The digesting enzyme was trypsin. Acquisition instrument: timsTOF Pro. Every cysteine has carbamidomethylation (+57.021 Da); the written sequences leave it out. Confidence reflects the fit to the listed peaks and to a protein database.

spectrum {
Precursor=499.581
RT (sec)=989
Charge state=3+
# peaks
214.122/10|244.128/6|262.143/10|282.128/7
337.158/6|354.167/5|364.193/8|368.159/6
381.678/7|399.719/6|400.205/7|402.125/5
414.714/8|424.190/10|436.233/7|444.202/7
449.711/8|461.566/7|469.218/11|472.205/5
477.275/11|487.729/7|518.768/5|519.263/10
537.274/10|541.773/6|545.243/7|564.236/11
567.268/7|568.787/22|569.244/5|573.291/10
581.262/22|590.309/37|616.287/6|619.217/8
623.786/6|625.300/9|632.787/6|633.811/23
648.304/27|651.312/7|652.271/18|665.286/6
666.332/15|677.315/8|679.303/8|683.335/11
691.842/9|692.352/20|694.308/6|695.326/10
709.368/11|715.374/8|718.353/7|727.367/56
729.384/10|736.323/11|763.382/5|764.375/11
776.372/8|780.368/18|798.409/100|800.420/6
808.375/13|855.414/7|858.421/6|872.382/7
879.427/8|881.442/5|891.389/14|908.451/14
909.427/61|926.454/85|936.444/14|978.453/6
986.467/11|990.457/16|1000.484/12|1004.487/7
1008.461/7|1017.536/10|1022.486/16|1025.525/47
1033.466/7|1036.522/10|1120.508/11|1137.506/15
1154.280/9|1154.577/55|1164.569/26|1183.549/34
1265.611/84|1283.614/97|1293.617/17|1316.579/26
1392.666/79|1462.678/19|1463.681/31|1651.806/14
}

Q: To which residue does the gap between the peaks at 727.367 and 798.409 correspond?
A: The gap equals 71.042 and corresponds to alanine (A), which has a residue mass of 71.037.

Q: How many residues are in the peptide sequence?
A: Residues: 13.

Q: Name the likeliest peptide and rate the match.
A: NVEEVQAHNTIDK
Confidence: confident, 99%
Close rivals: nothing close

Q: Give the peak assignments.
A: 798.409: y7 | 1283.614: y11 | 926.454: y8 | 1265.611: y11-H2O | 909.427: y8-NH3 | 727.367: y6 | 1154.577: y10 | 1025.525: y9 | 590.309: y5 | 633.811: y11-NH3²⁺ | 568.787: y10-H2O²⁺ | 908.451: y8-H2O | 709.368: y6-H2O | 683.335: y12-NH3²⁺ | 424.190: internal AHNT | 214.122: b2 | 262.143: y2 | 573.291: y5-NH3 | 691.842: y12²⁺ | 364.193: y6²⁺ | 461.566: y12³⁺ | 244.128: y2-H2O | 337.158: internal QAH | 472.205: b4